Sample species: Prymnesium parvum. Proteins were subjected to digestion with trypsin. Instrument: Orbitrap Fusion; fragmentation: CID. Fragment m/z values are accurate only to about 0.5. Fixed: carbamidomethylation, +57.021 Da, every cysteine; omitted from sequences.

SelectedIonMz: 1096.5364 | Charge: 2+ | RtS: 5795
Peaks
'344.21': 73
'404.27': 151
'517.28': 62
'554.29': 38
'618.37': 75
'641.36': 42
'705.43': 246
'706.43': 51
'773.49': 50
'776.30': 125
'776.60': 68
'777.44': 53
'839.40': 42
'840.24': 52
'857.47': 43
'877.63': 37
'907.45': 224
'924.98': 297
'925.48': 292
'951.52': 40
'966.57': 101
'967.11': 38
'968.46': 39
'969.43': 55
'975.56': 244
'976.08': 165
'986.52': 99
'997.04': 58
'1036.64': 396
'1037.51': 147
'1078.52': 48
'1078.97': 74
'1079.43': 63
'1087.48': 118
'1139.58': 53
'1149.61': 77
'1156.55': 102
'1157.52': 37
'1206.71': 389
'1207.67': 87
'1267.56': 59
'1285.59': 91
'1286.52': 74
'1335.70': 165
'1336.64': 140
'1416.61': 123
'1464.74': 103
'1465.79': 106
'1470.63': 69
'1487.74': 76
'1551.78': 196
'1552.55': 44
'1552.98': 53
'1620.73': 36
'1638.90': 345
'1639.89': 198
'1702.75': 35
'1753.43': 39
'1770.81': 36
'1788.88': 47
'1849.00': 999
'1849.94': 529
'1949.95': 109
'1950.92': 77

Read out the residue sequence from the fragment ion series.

The precursor, m/z 1096.5364 with charge state 2+, has neutral mass 2191.058 Da.

We read the y series from the C-terminus, starting from water plus a proton (19.018):
y(n) 404.27: +385.25 = a gap (residues unknown)
y(n) 517.28: +113.01 = L/I
y(n) 618.37: +101.09 = T
y(n) 705.43: +87.06 = S
y(n) 907.45: +202.02 = possibly A + M, or D + S, or T + T
y(n) 1036.64: +129.19 = E
y(n) 1149.61: +112.97 = L/I
y(n) 1206.71: +57.10 = G
y(n) 1335.70: +128.99 = E
y(n) 1464.74: +129.04 = E
y(n) 1551.78: +87.04 = S
y(n) 1638.90: +87.12 = S
y(n) 1849.00: +210.10 = possibly L/I + P
y(n) 1949.95: +100.95 = T
Last y ion to MH+: 242.12 = possibly E + L/I, or K/Q + N

b series read N-terminus first; origin at a proton (1.007):
b(n) 344.21: +343.20 = a gap (residues unknown)
b(n) 554.29: +210.08 = possibly L/I + P
b(n) 641.36: +87.07 = S
b(n) 857.47: +216.11 = possibly D + T, or E + S
b(n) 986.52: +129.05 = E
b(n) 1156.55: +170.03 = possibly A + V, or G + L/I
b(n) 1285.59: +129.04 = E
b(n) 1416.61: +131.02 = M
b(n) 1487.74: +71.13 = A
b(n) 1788.88: +301.14 = possibly D + W
From the last b ion to the whole peptide (MH+, less water): 385.17 = a gap (residues unknown)

Putting the steps together: <gap 242.12>T<gap 210.08>SSEEGLEMASTL<gap 385.25>. This is not a full sequence. Each L may be isoleucine.

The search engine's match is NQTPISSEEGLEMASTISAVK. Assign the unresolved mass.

242.12 Da is NQ, whose residues add up to 242.102.
210.08 Da is PI, whose residues add up to 210.137.
385.25 Da is SAVK, whose residues add up to 385.233.
Peptide mass: 2191.068 Da (calculated).

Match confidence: confident, 99%
Marked peaks:
404.27	y4
517.28	y5 +I
618.37	y6 +T
705.43	y7 +S
907.45	y9 +MA
1036.64	y10 +E
1149.61	y11 +L
1206.71	y12 +G
1335.70	y13 +E
1464.74	y14 +E
1551.78	y15 +S
1638.90	y16 +S
1849.00	y18 +PI
924.98	y18 2+
1949.95	y19 +T
975.56	y19 2+
344.21	b3 +NQT
554.29	b5 +PI
641.36	b6 +S
857.47	b8 +SE
986.52	b9 +E
1156.55	b11 +GL
1285.59	b12 +E
1416.61	b13 +M
1487.74	b14 +A
1788.88	b17 +STI
1620.73	y16-H2O
966.57	y19-H2O 2+
839.40	b8-H2O
840.24	b8-NH3
968.46	b9-H2O
969.43	b9-NH3
1139.58	b11-NH3
1267.56	b12-H2O
1470.63	b14-NH3
1770.81	b17-H2O
776.30	y15 2+ or y8
1087.48	parent-H2O 2+
706.43	y7 iso1
1037.51	y10 iso1
1157.52	b11 iso1
1207.67	y12 iso1
1286.52	b12 iso1
1336.64	y13 iso1
1465.79	y14 iso1
1639.89	y16 iso1
1849.94	y18 iso1
1950.92	y19 iso1